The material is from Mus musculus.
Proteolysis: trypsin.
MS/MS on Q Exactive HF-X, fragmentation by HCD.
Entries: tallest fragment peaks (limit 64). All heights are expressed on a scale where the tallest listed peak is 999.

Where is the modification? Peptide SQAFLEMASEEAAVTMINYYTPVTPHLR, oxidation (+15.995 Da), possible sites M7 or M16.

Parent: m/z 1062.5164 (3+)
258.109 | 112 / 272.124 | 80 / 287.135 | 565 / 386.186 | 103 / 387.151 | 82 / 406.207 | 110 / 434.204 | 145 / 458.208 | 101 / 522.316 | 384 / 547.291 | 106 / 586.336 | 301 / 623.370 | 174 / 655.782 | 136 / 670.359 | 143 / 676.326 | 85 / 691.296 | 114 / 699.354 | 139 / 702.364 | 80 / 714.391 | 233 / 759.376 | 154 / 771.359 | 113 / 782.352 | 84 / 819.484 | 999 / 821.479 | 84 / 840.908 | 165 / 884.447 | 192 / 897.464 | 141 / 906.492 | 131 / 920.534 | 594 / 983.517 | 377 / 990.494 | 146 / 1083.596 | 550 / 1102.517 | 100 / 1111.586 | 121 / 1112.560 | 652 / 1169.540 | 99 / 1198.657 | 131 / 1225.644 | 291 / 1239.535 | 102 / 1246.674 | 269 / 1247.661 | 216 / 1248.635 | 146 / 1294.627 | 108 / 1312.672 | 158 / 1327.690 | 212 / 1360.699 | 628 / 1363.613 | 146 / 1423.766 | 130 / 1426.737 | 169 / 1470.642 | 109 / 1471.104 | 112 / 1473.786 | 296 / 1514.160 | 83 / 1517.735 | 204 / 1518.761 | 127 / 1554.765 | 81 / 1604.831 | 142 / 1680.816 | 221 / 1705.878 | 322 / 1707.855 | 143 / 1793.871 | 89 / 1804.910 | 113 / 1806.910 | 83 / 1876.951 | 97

Site = M7; peptide = SQAFLEM[Oxidation]ASEEAAVTMINYYTPVTPHLR. Putting the modification on M7 matches b11 at 1239.535, y13 at 1604.831 and y14 at 1705.878; putting it on M16 does not.

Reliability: 0.99
Fragment assignments: EAA internal (272.124) | b3 (287.135) | a4 (406.207) | b4 (434.204) | y4 (522.316) | b5 (547.291) | y5 (623.370) | b6 (676.326) | y7 (819.484) | y8 (920.534) | y9 (1083.596) | b11 (1239.535) | y10 (1246.674) | y11 (1360.699) | y12 (1473.786) | y13 (1604.831) | y14 (1705.878)